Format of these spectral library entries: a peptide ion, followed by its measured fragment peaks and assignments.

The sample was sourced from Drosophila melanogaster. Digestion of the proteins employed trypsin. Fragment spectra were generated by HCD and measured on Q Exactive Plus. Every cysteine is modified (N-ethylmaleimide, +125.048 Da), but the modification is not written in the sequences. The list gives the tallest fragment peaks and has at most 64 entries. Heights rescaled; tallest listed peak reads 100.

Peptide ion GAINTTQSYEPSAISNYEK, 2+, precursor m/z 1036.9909
147.1128 [3] <y1>
154.1816 [3]
185.0921 [4] <int PS>
216.0980 [13] <int NT>
228.1345 [11] <int IN>
230.1133 [5] <int TQ>
242.1502 [9] <b3>
258.1452 [3] <y2-H2O>
276.1550 [5] <y2>
311.1710 [5] <int INT-H2O>
313.1505 [3]
329.1822 [4] <int INT>
344.1560 [5]
356.1933 [7] <b4>
412.2181 [3]
427.1943 [6]
428.1785 [4]
439.2187 [9] <y3>
440.2148 [4] <b5-NH3>
445.2041 [7] <int NTTQ>
457.2397 [6] <b5>
522.2673 [4]
523.2504 [3]
540.2772 [13] <b6-H2O>
541.2640 [5] <b6-NH3>
553.2612 [8] <y4>
558.2891 [5] <b6>
640.2944 [42] <y5>
650.3263 [3]
668.3351 [7] <b7-H2O>
669.3204 [6] <b7-NH3>
686.3463 [4] <b7>
753.3776 [12] <y6>
755.3719 [4] <b8-H2O>
773.3802 [4] <b8>
824.4169 [8] <y7>
840.4363 [4]
862.3926 [4]
911.4490 [4] <y8>
918.4297 [3] <b9-H2O>
919.4255 [4] <b9-H2O isotope>
972.4868 [10]
979.0096 [3]
990.4900 [4] <y9-H2O>
991.4730 [6] <y9-NH3>
1008.5002 [100] <y9>
1010.9685 [3]
1019.4843 [4]
1027.4401 [7]
1047.4724 [6] <b10-H2O>
1065.4854 [5] <b10>
1119.5349 [8] <y10-H2O>
1120.5210 [3] <y10-NH3>
1137.5426 [33] <y10>
1300.6083 [26] <y11>
1369.6232 [3] <y12-H2O>
1370.6240 [3] <y12-NH3>
1387.6400 [48] <y12>
1497.6853 [4] <y13-H2O>
1498.6721 [14] <y13-NH3>
1515.6987 [19] <y13>
1616.7448 [21] <y14>
1717.7933 [10] <y15>
1831.8427 [3] <y16>
Confidence in the match: near certain, 99%

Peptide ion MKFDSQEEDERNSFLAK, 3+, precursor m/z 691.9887
144.0656 [3]
147.1130 [11] <y1>
175.1190 [3]
186.0760 [4]
200.1393 [3] <y2-H2O>
204.0868 [3]
215.1215 [6]
216.0980 [3] <int SQ>
218.1501 [14] <y2>
243.1166 [4] <b2-NH3>
244.1656 [5]
249.1599 [3]
251.1504 [5]
260.1429 [16] <b2>
304.1656 [4]
331.2339 [4] <y3>
407.2112 [8] <b3>
414.2139 [5]
482.7644 [22] <y8 2+>
521.7688 [5]
522.2375 [4] <b4>
525.8198 [9]
542.2756 [3]
553.7687 [14]
627.3586 [15]
635.3016 [3]
642.6351 [3]
648.3099 [21] <y16 3+>
651.8625 [3]
659.8445 [3]
669.3159 [3] <y11 2+>
685.9833 [3] <parent-H2O 3+>
686.3168 [5] <parent-NH3 3+>
705.4040 [5]
733.3519 [3] <y12 2+>
762.4496 [3]
774.3629 [5]
776.8665 [24] <y13 2+>
825.3760 [4] <y14-H2O 2+>
834.3788 [27] <y14 2+>
841.4163 [11]
854.4753 [4]
856.3840 [3]
872.3670 [4] <b14 2+>
882.3996 [3]
898.9078 [5] <y15-H2O 2+>
899.4077 [6] <y15-NH3 2+>
907.9134 [100] <y15 2+>
928.4883 [4]
928.9084 [6] <b15 2+>
954.5016 [4]
963.4578 [3]
964.4301 [3] <b16 2+>
964.5102 [3]
969.4726 [4]
971.9601 [15] <y16 2+>
1050.6296 [9]
1083.5398 [3]
1110.4377 [6] <b9>
1133.5643 [3]
1223.6061 [3]
1253.7123 [3]
1597.6844 [4]
1668.7162 [3]
Confidence in the match: near certain, 99%